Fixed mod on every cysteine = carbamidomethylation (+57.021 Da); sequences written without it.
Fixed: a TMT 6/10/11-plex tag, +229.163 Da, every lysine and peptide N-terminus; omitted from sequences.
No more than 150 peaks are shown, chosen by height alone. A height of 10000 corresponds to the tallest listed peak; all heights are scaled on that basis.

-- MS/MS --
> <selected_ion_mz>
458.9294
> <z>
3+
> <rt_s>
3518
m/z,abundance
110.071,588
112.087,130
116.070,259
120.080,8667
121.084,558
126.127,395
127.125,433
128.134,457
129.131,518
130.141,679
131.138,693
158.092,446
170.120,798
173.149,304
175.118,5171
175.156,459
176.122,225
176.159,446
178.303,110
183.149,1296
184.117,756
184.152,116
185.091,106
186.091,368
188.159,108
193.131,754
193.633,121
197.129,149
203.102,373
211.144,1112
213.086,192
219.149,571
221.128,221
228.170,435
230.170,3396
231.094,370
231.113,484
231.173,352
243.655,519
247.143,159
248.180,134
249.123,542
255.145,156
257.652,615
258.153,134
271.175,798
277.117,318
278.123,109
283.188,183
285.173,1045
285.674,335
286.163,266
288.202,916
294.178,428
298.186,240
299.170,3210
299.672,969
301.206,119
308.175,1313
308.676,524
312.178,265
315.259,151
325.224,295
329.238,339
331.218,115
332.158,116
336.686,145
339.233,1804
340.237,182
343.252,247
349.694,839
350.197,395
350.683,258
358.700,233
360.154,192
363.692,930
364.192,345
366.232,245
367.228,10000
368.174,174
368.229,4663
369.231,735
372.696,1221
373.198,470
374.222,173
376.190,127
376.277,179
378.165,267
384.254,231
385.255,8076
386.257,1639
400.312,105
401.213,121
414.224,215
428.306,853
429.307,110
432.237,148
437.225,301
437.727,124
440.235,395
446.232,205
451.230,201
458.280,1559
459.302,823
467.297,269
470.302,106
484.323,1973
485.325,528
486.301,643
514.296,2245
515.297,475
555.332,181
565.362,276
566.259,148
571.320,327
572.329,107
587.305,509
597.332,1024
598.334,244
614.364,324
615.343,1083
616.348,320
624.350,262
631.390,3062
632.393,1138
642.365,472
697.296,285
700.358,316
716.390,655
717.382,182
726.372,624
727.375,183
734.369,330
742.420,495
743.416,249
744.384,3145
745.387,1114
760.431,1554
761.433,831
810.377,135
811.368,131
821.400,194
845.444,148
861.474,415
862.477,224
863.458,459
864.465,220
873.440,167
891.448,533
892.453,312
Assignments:
mz,ion
110.071,immonium H
112.087,immonium R-NH3
120.080,immonium F
121.084,immonium F 13C
126.127,reporter ion
127.125,reporter ion
128.134,reporter ion
129.131,reporter ion
130.141,reporter ion
131.138,reporter ion
158.092,y1-NH3
175.118,y1
176.122,y1 13C
183.149,int(PL-CO)
184.117,b1²⁺
184.152,int(PL-CO) 13C
193.131,y3²⁺
193.633,y3²⁺ 13C
197.129,int(VP)
211.144,int(PL)
219.149,int(FV-CO)
221.128,int(FT-CO)
230.170,whole tag
231.113,int(FT-H2O)
231.173,whole tag 13C
247.143,int(FV)
249.123,int(FT)
257.652,b2²⁺
258.153,b2²⁺ 13C
271.175,y2-NH3
277.117,int(EF)
278.123,int(EF) 13C
288.202,y2
299.170,b3-H2O²⁺
299.672,b3-H2O²⁺ 13C
308.175,b3²⁺
308.676,b3²⁺ 13C
339.233,a1
340.237,a1 13C
360.154,int(FTE-H2O)
363.692,b4-H2O²⁺
364.192,b4-H2O²⁺ 13C
367.228,b1
368.229,b1 13C
369.231,b1 13C2
372.696,b4²⁺
373.198,b4²⁺ 13C
378.165,int(FTE)
385.255,y3
386.257,y3 13C
437.225,b5-H2O²⁺
437.727,b5-H2O²⁺ 13C
446.232,b5²⁺
467.297,y4-NH3
484.323,y4
485.325,y4 13C
486.301,a2
514.296,b2
515.297,b2 13C
597.332,b3-H2O
598.334,b3-H2O 13C
614.364,y5-NH3
615.343,b3
616.348,b3 13C
631.390,y5
632.393,y5 13C
716.390,a4
726.372,b4-H2O
727.375,b4-H2O 13C
742.420,y6-H2O
744.384,b4
745.387,b4 13C
760.431,y6
761.433,y6 13C
861.474,y7
862.477,y7 13C
863.458,a5
864.465,a5 13C
873.440,b5-H2O
891.448,b5
892.453,b5 13C
Interpretation: HFTEFVPLR
Est. probability: 99%
Calculated monoisotopic mass: 1373.7659 Da
Share of listed intensity explained: 82%
Cleavages seen: 8 of 8
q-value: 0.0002
Order not fixed by the main ion series: none

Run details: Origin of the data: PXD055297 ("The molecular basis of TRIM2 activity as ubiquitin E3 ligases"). Species listed for the study: Homo sapiens and Mus musculus. Conditions of this sample: method: TMT isobaric labelling, high pH reversed-phase fractionation, nanoLC-MS/MS DDA; fraction: fraction 3. enzyme=trypsin. These are HCD spectra.